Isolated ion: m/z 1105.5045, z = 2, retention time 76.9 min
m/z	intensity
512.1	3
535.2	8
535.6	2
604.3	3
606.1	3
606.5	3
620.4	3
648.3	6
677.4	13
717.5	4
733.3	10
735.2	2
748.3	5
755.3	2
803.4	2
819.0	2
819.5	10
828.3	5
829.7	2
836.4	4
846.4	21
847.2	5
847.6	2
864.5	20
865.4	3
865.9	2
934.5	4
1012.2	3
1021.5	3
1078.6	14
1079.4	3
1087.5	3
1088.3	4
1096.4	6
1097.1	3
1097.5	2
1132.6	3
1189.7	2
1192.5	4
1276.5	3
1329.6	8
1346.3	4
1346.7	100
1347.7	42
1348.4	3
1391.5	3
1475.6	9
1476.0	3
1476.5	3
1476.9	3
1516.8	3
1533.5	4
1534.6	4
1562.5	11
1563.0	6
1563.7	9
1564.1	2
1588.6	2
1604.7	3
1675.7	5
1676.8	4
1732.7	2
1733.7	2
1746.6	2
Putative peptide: LGC[Carbamidomethyl]FGLSEPGNGSDAAAASTTAR (99%)
Chemical formula: C90H144N28O35S
Precursor error: -5.7 ppm
Intensity explained: 74%
Source protein: Short-chain specific acyl-CoA dehydrogenase, mitochondrial (AB1Y20_011626, A0AB34IKB8)
Protein positions: 148-170
Taxon: Prymnesium parvum
Order not fixed by the main ion series: L1-F4, G5-L6, P9-G10, A18-R23
Marked peaks:
y6+ 606.1
y7+ 677.4
y8+ 748.3
y9+ 819.5
y10+ 934.5
y11+ 1021.5
y12+ 1078.6
y13+ 1192.5
y15+ 1346.7
y16+ 1475.6
y17+ 1562.5
y19+ 1732.7
b6+ 648.3
b7+ 735.2
b8+ 864.5
b11+ 1132.6
b12+ 1189.7
b13+ 1276.5
b14+ 1391.5
b16+ 1533.5
b17+ 1604.7
y15-NH3+ 1329.6
b7-H2O+ 717.5
b8-H2O+ 846.4
a8+ 836.4
b8-H2O+ isotope 847.2
b8+ isotope 865.4
y12+ isotope 1079.4
y15+ isotope 1347.7
b16+ isotope 1534.6
y19+ isotope 1733.7

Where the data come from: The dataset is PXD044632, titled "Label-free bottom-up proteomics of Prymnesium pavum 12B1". organism=Prymnesium parvum. Lyophilized cells lysed in urea/SDS buffer, sonicated, reduced (DTT), alkylated (IAA), trypsin digested; nanoLC C18 (150 mm) 183-min gradient, Orbitrap Fusion positive mode, data-dependent HCD with ion-trap MS2. The digesting enzyme was trypsin. Recorded with CID fragmentation (instrument: Orbitrap Fusion). Low-resolution MS/MS; allow 0.5 m/z on fragment masses.